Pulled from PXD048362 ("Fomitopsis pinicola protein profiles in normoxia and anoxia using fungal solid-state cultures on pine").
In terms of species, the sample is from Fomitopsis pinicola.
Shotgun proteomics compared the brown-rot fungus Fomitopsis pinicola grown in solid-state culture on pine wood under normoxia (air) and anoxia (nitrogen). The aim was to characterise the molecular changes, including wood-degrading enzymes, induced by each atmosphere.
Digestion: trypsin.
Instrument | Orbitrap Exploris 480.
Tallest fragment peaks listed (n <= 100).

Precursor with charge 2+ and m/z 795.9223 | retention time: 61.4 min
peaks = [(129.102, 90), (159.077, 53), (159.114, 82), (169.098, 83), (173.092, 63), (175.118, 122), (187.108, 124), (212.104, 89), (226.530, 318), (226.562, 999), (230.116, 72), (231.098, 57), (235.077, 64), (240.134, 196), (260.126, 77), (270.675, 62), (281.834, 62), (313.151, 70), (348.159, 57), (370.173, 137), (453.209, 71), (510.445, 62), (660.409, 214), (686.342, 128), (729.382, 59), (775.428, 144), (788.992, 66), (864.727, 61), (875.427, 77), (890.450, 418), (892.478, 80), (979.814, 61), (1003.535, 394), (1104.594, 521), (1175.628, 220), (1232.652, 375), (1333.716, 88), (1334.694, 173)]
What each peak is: [(175.118, "y1"), (660.409, "y6"), (775.428, "y7"), (890.450, "y8"), (1003.535, "y9"), (1104.594, "y10"), (1175.628, "y11"), (1232.652, "y12"), (1333.716, "y13"), (187.108, "b2"), (169.098, "b2-H2O"), (240.134, "b3-H2O"), (159.114, "a2"), (159.077, "SA internal"), (173.092, "AT internal"), (212.104, "ATG-H2O internal"), (230.116, "ATG internal"), (260.126, "SAT internal")]
Candidates, best first:
1) VSATGATLDDTTGLLR, probability 0.99
Modifications: none; Formula: C66H115N19O26; Monoisotopic mass: 1589.8261 Da; Precursor error: +2.5 ppm; Bond coverage: 10 of 15; Source protein: Peptidase A1 domain-containing protein (FOMPIDRAFT_1029561, S8FUX5); Residues: 311-326